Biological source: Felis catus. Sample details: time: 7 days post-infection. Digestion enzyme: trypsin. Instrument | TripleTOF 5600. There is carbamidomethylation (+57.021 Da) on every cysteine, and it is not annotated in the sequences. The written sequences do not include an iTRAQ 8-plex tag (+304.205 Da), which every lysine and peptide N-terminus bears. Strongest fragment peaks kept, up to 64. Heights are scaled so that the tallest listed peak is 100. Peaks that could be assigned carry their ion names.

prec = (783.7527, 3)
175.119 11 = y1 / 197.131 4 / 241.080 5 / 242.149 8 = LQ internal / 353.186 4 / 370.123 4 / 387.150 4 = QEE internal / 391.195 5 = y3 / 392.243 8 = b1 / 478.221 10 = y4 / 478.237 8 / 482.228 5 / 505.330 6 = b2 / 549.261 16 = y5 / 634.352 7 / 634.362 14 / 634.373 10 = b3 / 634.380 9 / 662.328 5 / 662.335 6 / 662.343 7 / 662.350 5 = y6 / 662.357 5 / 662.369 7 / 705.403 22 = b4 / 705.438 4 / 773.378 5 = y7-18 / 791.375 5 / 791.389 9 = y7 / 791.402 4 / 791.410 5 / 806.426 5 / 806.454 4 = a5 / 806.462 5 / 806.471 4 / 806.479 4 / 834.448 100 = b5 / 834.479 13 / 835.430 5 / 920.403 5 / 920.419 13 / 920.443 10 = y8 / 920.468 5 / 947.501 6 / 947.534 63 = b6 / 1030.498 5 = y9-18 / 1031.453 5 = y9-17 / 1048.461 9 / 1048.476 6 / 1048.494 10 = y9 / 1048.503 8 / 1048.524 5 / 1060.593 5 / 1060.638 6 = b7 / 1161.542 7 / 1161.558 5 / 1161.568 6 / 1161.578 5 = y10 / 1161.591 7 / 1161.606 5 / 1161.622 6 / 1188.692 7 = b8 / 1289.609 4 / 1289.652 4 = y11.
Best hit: SLEAEILQLQEELASSER, very strong, 99%
Chemical formula: C93[13C]7H169N26[15N]O37 | Monoisotopic mass: 2348.2378 Da | Mass error: -0.6 ppm | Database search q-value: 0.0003 | From protein: Myosin heavy chain 10 (MYH10, A0ABI7Z1Y0) | Observed mass: 2348.236 Da | Stretches of unproven order: S16-E17